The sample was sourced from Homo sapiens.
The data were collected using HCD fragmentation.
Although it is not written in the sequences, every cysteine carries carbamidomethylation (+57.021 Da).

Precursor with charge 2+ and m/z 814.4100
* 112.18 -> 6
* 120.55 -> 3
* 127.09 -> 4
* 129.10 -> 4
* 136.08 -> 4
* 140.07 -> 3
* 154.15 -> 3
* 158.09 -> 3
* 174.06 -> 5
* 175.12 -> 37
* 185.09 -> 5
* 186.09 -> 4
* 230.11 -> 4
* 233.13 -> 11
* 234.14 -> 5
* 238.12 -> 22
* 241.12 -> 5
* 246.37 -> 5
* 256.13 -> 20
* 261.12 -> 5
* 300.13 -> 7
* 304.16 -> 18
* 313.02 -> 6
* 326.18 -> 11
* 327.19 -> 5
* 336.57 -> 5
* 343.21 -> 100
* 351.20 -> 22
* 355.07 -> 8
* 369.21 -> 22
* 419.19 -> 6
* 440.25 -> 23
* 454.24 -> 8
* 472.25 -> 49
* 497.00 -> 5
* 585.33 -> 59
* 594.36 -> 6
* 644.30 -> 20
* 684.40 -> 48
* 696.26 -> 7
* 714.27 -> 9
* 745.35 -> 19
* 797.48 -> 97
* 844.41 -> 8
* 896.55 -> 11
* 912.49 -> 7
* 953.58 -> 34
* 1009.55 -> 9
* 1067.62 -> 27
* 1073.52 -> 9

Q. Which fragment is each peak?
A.
  175.12 y1 +R
  343.21 y3 +PA
  472.25 y4 +E
  585.33 y5 +L
  684.40 y6 +V
  797.48 y7 +L
  896.55 y8 +V
  953.58 y9 +G
  1067.62 y10 +N
  158.09 y1-NH3
  326.18 y3-NH3
  454.24 y4-H2O
  714.27 b7-H2O

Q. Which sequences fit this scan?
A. ETTNDNGVLVLEPAR
How sure: probable, 90%
Not ruled out: n/a